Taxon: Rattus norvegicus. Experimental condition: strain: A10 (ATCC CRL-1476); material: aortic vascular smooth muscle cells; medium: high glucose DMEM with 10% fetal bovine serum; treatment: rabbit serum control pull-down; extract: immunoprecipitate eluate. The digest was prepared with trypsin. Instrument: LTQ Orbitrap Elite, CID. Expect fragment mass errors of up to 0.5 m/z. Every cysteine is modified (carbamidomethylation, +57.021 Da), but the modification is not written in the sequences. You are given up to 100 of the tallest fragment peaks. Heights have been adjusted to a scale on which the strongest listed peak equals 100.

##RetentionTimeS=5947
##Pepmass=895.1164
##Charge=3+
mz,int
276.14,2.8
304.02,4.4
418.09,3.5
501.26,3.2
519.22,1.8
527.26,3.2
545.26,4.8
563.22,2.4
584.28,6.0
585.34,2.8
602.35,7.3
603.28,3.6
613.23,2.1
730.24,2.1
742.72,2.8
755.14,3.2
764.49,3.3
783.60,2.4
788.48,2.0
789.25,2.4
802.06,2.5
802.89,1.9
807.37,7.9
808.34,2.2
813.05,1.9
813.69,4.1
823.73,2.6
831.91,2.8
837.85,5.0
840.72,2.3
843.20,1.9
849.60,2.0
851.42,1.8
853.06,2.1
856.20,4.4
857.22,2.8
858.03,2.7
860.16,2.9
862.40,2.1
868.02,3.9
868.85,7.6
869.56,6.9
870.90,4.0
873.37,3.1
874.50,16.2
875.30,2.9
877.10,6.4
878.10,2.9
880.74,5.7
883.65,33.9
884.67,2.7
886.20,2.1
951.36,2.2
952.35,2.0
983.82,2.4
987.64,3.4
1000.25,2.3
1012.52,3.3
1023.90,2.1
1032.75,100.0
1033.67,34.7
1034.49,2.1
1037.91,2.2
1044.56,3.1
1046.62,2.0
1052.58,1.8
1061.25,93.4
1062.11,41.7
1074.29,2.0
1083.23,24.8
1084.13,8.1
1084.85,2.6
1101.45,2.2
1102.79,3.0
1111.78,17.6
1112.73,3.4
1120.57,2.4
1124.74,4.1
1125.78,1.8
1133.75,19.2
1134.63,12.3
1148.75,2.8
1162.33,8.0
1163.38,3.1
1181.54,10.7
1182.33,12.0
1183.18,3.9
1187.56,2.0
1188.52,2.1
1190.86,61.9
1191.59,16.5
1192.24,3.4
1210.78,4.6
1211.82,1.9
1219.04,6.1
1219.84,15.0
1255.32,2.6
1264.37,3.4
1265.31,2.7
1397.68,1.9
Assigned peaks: none made
Sequences that fit: no peptide assigned